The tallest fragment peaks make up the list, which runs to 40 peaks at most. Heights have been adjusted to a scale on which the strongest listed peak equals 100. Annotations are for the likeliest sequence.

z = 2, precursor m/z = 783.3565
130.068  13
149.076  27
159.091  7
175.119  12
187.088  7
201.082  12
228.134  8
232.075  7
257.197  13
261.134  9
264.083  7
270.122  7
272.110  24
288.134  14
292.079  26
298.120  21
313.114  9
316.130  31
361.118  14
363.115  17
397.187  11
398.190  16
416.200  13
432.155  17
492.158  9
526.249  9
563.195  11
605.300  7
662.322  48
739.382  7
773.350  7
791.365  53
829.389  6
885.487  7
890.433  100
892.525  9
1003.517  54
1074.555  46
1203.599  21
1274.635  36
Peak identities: 175.12 -> y1+ +R | 605.30 -> y6+ | 662.32 -> y7+ +G | 791.37 -> y8+ +E | 890.43 -> y9+ +V | 1003.52 -> y10+ +I | 1074.56 -> y11+ +A | 1203.60 -> y12+ +E | 1274.64 -> y13+ +A | 292.08 -> b2+ +MC(cam) | 363.12 -> b3+ +A | 492.16 -> b4+ +E | 563.20 -> b5+ +A | 773.35 -> y8-H2O+ | 264.08 -> a2+ | 232.08 -> int C(cam)A | 361.12 -> int C(cam)AE | 432.16 -> int C(cam)AEA
Rank 1: MC(cam)AEAIVEGSANGTR - 99%
Mods: carbamidomethylation on C2
Calculated mass: 1564.6974 Da
Mass error: +0.7 ppm
Explained intensity: 64%
Backbone bonds with an ion: 9 of 14
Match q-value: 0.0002

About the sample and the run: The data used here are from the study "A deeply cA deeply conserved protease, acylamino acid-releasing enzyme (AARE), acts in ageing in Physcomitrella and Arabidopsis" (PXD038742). Experimental condition: organism: Physcomitrella patens. Proteolysis was carried out with trypsin. Analysis was carried out on Q Exactive.